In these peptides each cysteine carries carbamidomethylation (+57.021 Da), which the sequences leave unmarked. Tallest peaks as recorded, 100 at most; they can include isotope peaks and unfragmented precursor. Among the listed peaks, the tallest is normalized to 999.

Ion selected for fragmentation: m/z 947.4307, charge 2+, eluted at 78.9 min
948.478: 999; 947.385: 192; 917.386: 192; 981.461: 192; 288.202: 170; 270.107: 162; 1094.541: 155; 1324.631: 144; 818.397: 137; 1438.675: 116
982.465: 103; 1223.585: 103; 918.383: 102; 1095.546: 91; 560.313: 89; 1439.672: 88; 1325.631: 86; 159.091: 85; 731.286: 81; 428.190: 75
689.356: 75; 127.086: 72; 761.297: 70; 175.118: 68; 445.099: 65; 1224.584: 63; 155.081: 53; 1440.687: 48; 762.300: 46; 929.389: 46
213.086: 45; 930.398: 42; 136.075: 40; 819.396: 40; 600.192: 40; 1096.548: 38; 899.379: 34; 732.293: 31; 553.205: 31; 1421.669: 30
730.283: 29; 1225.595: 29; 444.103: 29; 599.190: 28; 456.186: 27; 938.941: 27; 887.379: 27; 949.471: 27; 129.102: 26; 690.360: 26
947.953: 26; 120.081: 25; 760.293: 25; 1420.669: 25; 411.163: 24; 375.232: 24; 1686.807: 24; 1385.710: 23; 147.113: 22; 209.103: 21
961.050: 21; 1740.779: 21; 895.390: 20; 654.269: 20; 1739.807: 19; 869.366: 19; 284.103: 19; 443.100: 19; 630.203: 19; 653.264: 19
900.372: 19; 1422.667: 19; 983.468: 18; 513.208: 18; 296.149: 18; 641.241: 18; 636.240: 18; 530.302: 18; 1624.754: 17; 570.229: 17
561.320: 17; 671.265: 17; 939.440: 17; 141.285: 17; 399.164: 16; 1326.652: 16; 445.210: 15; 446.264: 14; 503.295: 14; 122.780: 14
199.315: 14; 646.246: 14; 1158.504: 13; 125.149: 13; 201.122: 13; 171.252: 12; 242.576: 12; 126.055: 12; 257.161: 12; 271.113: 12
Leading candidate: GPDWNTELYEEGGATVR
Probability correct: 0.99
Elemental formula: C82H120N22O30
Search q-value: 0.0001
Source protein: Phosphorylase b kinase regulatory subunit alpha, skeletal muscle isoform (Phka1, P18826)
Position in protein: 792-808
Species: Mus musculus
Measured neutral mass: 1892.847 Da
Order not fixed by the main ion series: G1-P2, G13-A14, T15-V16
Marked peaks: 981.461 (y(9)+), 270.107 (b(3)+), 1094.541 (y(10)+), 1324.631 (y(12)+), 818.397 (y(8)+), 1438.675 (y(13)+), 982.465 (y(9)+ isotope), 1223.585 (y(11)+), 1095.546 (y(10)+ isotope), 560.313 (y(6)+), 1439.672 (y(13)+ isotope), 1325.631 (y(12)+ isotope), 159.091 (W immonium), 428.190 (a(4)+), 689.356 (y(7)+), 127.086 (a(2)+), 175.118 (y(1)+), 1224.584 (y(11)+ isotope), 155.081 (b(2)+), 1440.687 (y(13)+ 2nd isotope), 213.086 (int PD), 136.075 (Y immonium), 819.396 (y(8)+ isotope), 1096.548 (y(10)+ 2nd isotope), 553.205 (b(5)-NH3+), 1421.669 (y(13)-H2O+ isotope), 1225.595 (y(11)+ 2nd isotope), 456.186 (b(4)+), 690.360 (y(7)+ isotope), 1420.669 (y(13)-H2O+), 375.232 (y(3)+), 895.390 (b(8)-H2O+), 653.264 (b(6)-H2O+), 1422.667 (y(13)-H2O+ 2nd isotope), 983.468 (y(9)+ 2nd isotope), 513.208 (int PDWN), 1624.754 (y(14)+), 570.229 (b(5)+), 561.320 (y(6)+ isotope), 399.164 (int PDW), 503.295 (y(5)+), 201.122 (int TV), 257.161 (y(2)-NH3+)

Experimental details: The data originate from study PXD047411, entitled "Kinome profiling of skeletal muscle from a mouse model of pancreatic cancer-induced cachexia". organism=Mus musculus. Conditions of this sample: strain: C57BL/6J; material: quadriceps muscle; extract: multiplexed kinase inhibitor bead enrichment. Enzymatic digestion was performed using trypsin. Instrument and fragmentation method: Q Exactive HF, HCD.